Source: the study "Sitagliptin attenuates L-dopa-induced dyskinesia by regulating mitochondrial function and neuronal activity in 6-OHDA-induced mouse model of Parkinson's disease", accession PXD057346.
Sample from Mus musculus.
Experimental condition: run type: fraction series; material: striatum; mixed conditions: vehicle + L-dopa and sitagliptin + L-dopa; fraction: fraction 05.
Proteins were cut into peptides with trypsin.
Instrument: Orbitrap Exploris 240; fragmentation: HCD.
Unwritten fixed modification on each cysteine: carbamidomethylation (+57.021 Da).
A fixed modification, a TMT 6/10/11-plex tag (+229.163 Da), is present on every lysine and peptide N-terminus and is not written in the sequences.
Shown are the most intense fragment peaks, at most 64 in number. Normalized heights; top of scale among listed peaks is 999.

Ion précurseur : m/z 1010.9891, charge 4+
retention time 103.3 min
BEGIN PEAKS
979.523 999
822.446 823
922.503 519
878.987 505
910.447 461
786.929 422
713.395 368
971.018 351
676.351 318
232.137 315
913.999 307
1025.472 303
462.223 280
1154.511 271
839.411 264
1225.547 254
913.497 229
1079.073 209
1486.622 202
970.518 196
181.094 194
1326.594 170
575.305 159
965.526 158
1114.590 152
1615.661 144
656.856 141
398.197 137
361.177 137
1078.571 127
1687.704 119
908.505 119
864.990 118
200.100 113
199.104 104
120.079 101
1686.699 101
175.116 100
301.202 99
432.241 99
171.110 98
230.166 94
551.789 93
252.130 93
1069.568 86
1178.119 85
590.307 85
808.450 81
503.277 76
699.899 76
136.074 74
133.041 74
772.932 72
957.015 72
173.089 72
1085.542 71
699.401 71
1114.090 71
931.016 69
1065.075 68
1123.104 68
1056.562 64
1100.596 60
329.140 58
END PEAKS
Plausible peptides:
1) AMASINERPIIFALSNPTAQAECTAEDAYTLTEGR, probability 99%
Molecular formula: C170[13C]4H279N46[15N]O59S2
Precursor mass error: -13.6 ppm
Explained intensity: 90%
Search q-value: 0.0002
Source protein: NAD-dependent malic enzyme, mitochondrial (Me2, Q99KE1)
Protein positions: 406-440
Precursor neutral mass: 4039.927 Da
Labelled peaks: 120.08 (imm F), 133.04 (imm C(cam)), 136.07 (imm Y), 171.11 (internal PT-CO), 173.09 (internal TA), 175.12 (y1+), 181.09 (y3++), 199.10 (internal PT), 200.10 (internal AQ), 230.17 (intact tag), 232.14 (y2+), 301.20 (b1+), 329.14 (internal QAE), 361.18 (y3+), 398.20 (internal PTAQ), 432.24 (b2+), 462.22 (y4+), 503.28 (b3+), 551.79 (b8++), 575.31 (y5+), 590.31 (b4+), 656.86 (b10++), 676.35 (y6+), 713.40 (b11++), 786.93 (b12++), 822.45 (b13++), 839.41 (y7+), 878.99 (b14++), 910.45 (y8+), 913.50 (b15-H2O++), 914.00 (b15-H2O++ isotope), 922.50 (b15++), 970.52 (b16-H2O++), 971.02 (b16-NH3++), 979.52 (b16++), 1025.47 (y9+), 1069.57 (b18-H2O++), 1078.57 (b18++), 1079.07 (b18++ isotope), 1085.54 (b8-NH3+), 1114.09 (b19++), 1114.59 (b19++ isotope), 1154.51 (y10+), 1178.12 (b20++), 1225.55 (y11+), 1326.59 (y12+), 1486.62 (y13+), 1615.66 (y14+), 1686.70 (y15+), 1687.70 (y15+ isotope)